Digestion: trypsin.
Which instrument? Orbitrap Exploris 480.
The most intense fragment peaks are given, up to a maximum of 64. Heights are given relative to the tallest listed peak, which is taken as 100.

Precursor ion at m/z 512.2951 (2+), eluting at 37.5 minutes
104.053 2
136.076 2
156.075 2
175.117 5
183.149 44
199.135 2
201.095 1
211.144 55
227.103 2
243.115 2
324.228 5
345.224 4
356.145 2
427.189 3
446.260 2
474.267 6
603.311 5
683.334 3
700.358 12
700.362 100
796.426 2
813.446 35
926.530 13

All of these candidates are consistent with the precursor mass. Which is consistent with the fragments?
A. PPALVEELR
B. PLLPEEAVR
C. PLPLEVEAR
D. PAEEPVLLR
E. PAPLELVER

B, that is, PLLPEEAVR. Looking at matched b and y ions, we get 2 for A, 9 for B, 6 for C, 3 for D and 2 for E.

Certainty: very strong, 99%
Peak identities:
175.117	y1
183.149	a2
211.144	b2
227.103	int. PE
324.228	b3
345.224	y3
356.145	int. PEE
474.267	y4
603.311	y5
683.334	y6-NH3
700.362	y6
796.426	y7-NH3
813.446	y7
926.530	y8